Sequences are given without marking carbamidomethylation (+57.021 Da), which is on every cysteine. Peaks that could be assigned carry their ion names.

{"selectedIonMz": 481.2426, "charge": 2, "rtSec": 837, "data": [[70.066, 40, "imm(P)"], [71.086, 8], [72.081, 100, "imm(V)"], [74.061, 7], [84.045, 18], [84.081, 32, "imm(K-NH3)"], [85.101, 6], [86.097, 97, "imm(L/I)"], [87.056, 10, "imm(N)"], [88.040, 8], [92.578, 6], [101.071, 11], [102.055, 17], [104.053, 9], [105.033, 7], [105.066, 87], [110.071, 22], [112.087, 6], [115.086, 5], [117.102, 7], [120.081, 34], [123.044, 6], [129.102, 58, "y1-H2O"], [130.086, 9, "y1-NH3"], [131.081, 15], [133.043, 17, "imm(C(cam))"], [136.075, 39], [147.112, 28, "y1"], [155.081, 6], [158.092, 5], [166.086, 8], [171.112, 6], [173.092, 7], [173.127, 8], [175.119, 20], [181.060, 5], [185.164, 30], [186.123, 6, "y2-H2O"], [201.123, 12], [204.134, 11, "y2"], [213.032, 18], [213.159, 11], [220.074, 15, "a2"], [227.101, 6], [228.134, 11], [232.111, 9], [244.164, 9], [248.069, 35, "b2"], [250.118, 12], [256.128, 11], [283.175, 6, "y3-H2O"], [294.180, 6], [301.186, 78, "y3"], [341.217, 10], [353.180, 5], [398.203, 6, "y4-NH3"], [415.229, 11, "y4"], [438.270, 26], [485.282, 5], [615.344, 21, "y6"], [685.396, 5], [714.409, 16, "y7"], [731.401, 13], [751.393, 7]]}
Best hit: SCVSLNPGK (prob. 0.99)
Modifications: only the fixed ones
Formula: C39H68N12O14S
Precursor mass error: +0.8 ppm
Explained intensity: 50%
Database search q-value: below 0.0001
Order taken from the database: S1-C2, S4-L5

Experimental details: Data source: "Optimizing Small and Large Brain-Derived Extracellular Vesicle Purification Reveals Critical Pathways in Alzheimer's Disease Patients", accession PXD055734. Sample species: Homo sapiens. Sample details: material: brain-derived extracellular vesicles (prefrontal cortex, post-mortem); clinical group: Alzheimer's disease; extract: enriched-large extracellular vesicles; brain dissociation enzyme: collagenase. Protein digestion was performed with trypsin. Mass spectrometer: Q Exactive. Fragmentation method: HCD.